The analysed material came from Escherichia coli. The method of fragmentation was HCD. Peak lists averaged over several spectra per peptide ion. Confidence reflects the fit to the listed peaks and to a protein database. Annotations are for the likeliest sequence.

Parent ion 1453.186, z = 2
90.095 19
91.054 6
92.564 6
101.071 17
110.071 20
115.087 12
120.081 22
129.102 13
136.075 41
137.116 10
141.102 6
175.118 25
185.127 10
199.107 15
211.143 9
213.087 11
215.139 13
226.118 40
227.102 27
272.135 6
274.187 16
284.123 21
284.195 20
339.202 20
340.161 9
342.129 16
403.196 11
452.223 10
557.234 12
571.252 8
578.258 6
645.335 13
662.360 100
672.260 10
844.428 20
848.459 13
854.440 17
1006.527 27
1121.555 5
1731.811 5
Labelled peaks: 175.118 (y1), 452.223 (y3), 662.360 (y5), 848.459 (y7), 1006.527 (y9), 1121.555 (y10), 1731.811 (y16), 272.135 (y2-NH3), 645.335 (y5-NH3), 557.234 (b6-H2O), 672.260 (b7-NH3), 199.107 (internal-PE-CO), 211.143 (internal-PL), 226.118 (internal-PQ), 227.102 (internal-PE), 284.123 (internal-PEG), 339.202 (internal-PQL), 340.161 (internal-NPQ), 101.071 (imm Q), 120.081 (imm F), 136.075 (imm Y)
First choice: GSPEGFNPQLFTSGTTYDASSVPLYNR - 0.90
Modified residues: none
Theoretical neutral mass: 2904.3566 Da
Organism: Escherichia coli